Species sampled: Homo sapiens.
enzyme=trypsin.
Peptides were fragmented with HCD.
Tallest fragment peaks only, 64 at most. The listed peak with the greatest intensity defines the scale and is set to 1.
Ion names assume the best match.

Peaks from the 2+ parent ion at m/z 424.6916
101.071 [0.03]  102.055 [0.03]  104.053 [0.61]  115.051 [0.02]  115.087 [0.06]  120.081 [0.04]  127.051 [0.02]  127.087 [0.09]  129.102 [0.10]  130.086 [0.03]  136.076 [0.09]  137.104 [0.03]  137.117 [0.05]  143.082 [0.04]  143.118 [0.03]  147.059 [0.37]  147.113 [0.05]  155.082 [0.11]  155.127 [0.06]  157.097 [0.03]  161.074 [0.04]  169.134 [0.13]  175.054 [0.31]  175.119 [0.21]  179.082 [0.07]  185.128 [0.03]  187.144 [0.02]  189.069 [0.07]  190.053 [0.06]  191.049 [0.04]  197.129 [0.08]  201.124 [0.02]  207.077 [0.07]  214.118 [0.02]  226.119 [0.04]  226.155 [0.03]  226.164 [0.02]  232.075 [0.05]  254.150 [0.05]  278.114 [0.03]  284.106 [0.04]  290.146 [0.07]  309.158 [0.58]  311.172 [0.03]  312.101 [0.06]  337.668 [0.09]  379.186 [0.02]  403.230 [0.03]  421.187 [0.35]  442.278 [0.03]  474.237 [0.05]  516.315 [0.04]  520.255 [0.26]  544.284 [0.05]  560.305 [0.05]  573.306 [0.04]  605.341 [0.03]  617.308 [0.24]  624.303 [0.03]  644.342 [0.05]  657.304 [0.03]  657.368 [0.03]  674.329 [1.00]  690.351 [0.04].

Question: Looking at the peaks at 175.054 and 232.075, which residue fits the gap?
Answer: Gap: 57.021 | Match: glycine (G) | Residue mass: 57.021

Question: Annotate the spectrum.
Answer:
175.119,y1
290.146,y2
421.187,y3
520.255,y4
617.308,y5
309.158,y5 2+
674.329,y6
337.668,y6 2+
175.054,b1
232.075,b2
657.304,y6-NH3
147.059,a1
127.087,int(GP-CO)
155.082,int(GP)
169.134,int(PV-CO)
197.129,int(PV)
254.150,int(GPV)
104.053,immonium M

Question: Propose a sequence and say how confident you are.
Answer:
1) (+43.01)-MGPVMDR (confidence 99%)

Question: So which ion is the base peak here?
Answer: m/z 674.329 represents y6, namely the last 6 residues (GPVMDR), charge 1+.

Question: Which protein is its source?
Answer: Heterogeneous nuclear ribonucleoprotein M (HNRNPM, P52272), residues 544 to 550.

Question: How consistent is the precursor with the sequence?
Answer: Using the theoretical m/z of 424.6913, one obtains an error of +0.7 ppm.